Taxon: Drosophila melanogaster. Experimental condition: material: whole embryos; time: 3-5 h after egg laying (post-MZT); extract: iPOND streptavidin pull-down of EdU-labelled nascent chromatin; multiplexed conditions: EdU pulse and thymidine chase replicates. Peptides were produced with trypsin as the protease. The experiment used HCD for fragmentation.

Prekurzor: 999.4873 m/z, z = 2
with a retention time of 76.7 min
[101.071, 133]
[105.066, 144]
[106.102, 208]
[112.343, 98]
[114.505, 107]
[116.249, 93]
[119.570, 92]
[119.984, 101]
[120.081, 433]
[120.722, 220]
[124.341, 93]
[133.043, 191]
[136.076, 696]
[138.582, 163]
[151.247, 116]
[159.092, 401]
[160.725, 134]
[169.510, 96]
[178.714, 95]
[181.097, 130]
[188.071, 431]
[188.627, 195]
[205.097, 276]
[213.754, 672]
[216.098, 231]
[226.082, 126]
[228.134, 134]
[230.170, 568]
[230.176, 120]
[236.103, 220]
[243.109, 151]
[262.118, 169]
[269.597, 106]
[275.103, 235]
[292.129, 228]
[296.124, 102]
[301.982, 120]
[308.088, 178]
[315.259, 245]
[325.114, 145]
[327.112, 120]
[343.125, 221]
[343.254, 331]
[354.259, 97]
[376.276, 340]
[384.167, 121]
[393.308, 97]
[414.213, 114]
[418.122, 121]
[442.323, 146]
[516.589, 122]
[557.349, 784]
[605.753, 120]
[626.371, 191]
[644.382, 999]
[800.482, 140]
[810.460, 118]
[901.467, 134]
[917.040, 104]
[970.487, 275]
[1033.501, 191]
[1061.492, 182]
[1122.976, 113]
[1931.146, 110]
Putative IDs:
1. (tmt)-LVDSPC(cam)C(cam)IVTSQFGW, probability 0.99
Formula: C86[13C]4H137N20[15N]O26S2 | Monoisotopic mass: 1996.9590 Da | Share of listed intensity explained: 40% | From protein: Heat shock protein 83 (Hsp83, P02828) | Position in protein: 577-591 | Observed mass: 1996.960 Da | Cleavage: one end was not made by the enzyme
Fragment matches: {"205.097": "y1+", "262.118": "y2+", "343.254": "b1+", "442.323": "b2+", "557.349": "b3+", "644.382": "b4+", "901.467": "b6+", "1061.492": "b7+", "626.371": "b4-H2O+", "315.259": "a1+", "1033.501": "a7+", "418.122": "PC(cam)C(cam) internal", "101.071": "Imm-Q", "120.081": "Imm-F", "133.043": "Imm-C(cam)", "159.092": "Imm-W", "230.170": "whole tag"}